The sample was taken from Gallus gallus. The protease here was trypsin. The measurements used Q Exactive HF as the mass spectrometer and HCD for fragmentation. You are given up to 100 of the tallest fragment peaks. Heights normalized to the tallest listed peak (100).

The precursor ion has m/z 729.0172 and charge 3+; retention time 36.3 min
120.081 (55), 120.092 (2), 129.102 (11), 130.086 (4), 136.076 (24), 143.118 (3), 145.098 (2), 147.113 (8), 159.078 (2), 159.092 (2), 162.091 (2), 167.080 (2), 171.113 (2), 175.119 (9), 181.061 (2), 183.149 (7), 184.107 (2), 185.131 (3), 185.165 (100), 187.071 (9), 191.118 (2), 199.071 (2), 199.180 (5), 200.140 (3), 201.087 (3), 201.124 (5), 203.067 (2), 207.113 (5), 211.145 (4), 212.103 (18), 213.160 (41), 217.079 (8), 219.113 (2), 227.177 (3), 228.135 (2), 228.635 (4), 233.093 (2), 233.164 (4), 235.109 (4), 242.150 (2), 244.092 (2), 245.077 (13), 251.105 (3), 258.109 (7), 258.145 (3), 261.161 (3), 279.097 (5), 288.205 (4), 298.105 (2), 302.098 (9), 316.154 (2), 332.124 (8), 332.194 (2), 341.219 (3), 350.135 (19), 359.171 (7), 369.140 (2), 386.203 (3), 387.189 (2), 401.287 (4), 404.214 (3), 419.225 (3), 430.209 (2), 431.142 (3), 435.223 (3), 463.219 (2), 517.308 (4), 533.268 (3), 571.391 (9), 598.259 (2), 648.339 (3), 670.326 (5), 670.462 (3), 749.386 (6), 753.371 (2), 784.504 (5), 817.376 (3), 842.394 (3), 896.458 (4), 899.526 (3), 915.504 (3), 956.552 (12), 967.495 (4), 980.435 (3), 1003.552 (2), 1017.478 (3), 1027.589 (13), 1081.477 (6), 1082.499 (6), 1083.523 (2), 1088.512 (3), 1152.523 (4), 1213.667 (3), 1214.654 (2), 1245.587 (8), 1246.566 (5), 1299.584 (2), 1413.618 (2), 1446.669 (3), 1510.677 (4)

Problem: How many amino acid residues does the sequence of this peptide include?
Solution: Peptide length = 19 residues.

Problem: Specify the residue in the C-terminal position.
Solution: Lysine (K)

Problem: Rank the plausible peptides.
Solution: VLFSDLPNFATYM(ox)HNSGQK
Confidence: high, 99%

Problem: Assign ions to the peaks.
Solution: [(120.08, "imm F"), (129.10, "y1-H2O"), (130.09, "y1-NH3"), (136.08, "imm Y"), (147.11, "y1"), (183.15, "int(LP-CO)"), (184.11, "int(PN-CO)"), (185.17, "a2"), (191.12, "int(FA-CO)"), (203.07, "int(SD)"), (207.11, "int(FS-CO)"), (211.15, "int(LP)"), (212.10, "int(PN)"), (213.16, "b2"), (219.11, "int(FA)"), (233.16, "int(LF-CO)"), (235.11, "int(FS)"), (258.15, "y2-NH3"), (261.16, "int(LF)"), (332.12, "int(FSD-H2O)"), (332.19, "y3"), (350.14, "int(FSD)"), (359.17, "int(PNF)"), (419.23, "y4"), (430.21, "int(PNFA)"), (463.22, "int(LFSD)"), (533.27, "y5"), (670.33, "y6"), (980.44, "y8"), (1017.48, "y9-CH4SO"), (1081.48, "y9"), (1088.51, "y10-CH4SO"), (1152.52, "y10"), (1299.58, "y11"), (1413.62, "y12"), (1446.67, "y13-CH4SO"), (1510.68, "y13")]

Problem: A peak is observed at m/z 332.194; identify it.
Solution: The peak at m/z 332.194 is the ion y3, which here means the last 3 residues (GQK), charge 1+.

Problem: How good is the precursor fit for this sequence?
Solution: The computed m/z is 729.0176; the error is therefore -0.6 ppm.

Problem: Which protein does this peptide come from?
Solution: alpha-glucosidase (SI, A0A8V0X7U5), residues 384 to 402.